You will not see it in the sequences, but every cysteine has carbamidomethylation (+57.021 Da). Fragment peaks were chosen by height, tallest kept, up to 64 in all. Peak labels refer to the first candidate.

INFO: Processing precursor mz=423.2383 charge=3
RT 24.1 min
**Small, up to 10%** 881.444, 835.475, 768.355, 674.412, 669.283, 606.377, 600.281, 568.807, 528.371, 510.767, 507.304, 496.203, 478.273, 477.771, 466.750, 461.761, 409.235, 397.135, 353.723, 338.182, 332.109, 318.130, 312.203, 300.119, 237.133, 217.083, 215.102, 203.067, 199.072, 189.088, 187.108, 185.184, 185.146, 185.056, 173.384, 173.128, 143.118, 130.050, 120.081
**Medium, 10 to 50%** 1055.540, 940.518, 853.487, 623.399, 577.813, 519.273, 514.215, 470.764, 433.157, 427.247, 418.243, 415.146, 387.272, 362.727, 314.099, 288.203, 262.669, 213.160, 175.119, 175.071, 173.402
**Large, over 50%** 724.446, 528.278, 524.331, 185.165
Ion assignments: 175.07 DS-CO internal, 175.12 y_1+, 185.06 DS-H2O internal, 185.17 a_2+, 187.11 VD-CO internal, 189.09 SE-CO internal, 199.07 SE-H2O internal, 203.07 DS internal, 213.16 b_2+, 215.10 VD internal, 217.08 SE internal, 237.13 VH internal, 262.67 y_4++, 288.20 y_2+, 300.12 SET-H2O internal, 312.20 y_5++, 314.10 DSE-H2O internal, 318.13 SET internal, 332.11 DSE internal, 338.18 TVH internal, 353.72 y_6-H2O++, 362.73 y_6++, 387.27 y_3+, 418.24 y_7-H2O++, 427.25 y_7++, 433.16 DSET internal, 461.76 y_8-H2O++, 470.76 y_8++, 507.30 y_4-NH3+, 519.27 y_9-H2O++, 524.33 y_4+, 528.28 y_9++, 568.81 y_10-H2O++, 577.81 y_10++, 606.38 y_5-NH3+, 623.40 y_5+, 724.45 y_6+, 835.48 y_7-H2O+, 853.49 y_7+, 881.44 b_8+, 940.52 y_8+, 1055.54 y_9+
Match: LVDSETVHVLR
Match confidence: very high, 99%
Could also be: none
PTMs: none | Chemical formula: C55H94N16O18 | Theoretical neutral mass: 1266.6932 Da | Intensity explained: 89% | Backbone bonds with an ion: 10 of 10 | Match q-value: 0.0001 | Protein: 8-oxoguanine deaminase (FEAC_12620, A0A0D8FUH7) | Position in protein: 188-198 | Species: Ferrimicrobium acidiphilum | Measured neutral mass: 1266.693 Da | Order not fixed by the main ion series: none

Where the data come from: The sample was sourced from Ferrimicrobium acidiphilum DSM 19497. Recorded for this sample: run type: fraction series; strain: DSM 19497; material: cells; fraction: basic reverse phase fraction 09. The protease here was trypsin. MS/MS on Orbitrap Fusion, fragmentation by HCD.